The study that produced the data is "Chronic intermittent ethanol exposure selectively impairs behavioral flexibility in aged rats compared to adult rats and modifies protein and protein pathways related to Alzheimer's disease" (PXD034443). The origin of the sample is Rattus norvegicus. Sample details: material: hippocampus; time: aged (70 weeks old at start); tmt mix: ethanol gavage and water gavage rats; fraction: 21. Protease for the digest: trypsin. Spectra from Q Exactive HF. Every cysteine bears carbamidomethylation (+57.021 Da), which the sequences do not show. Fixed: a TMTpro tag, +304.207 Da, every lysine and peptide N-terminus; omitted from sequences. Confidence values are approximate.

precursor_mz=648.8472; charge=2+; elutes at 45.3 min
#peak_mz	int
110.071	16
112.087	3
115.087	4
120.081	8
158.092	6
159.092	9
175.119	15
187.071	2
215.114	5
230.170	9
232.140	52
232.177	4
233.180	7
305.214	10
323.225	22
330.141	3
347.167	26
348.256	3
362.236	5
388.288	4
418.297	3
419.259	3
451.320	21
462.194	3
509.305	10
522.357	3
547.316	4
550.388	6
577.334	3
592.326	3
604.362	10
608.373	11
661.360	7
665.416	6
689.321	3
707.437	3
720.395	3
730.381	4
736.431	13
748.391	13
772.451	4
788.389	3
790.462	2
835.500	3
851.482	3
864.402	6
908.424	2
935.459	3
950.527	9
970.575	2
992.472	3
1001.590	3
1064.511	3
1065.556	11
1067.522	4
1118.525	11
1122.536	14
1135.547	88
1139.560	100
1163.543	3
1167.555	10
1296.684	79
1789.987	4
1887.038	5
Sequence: GFVQVDDGR
Confidence: secure, 99%
Modifications: only the fixed ones | Elemental formula: C50[13C]7H90N14[15N]2O18 | Calculated monoisotopic mass: 1295.6795 Da | Error: +0.3 ppm | Share of listed intensity explained: 39% | Protein match: Arginine--tRNA ligase, cytoplasmic (Rars1, P40329) | Residues: 353-361 | Measured neutral mass: 1295.680 Da
Annotation: 175.119 y1, 232.140 y2, 347.167 y3, 462.194 y4, 689.321 y6, 788.389 y7, 935.459 y8, 362.236 b1, 509.305 b2, 608.373 b3, 736.431 b4, 835.500 b5, 950.527 b6, 1065.556 b7, 158.092 y1-17, 215.114 y2-17, 330.141 y3-17, 1296.684 p, 112.087 Imm-R-17, 120.081 Imm-F, 305.214 intact tag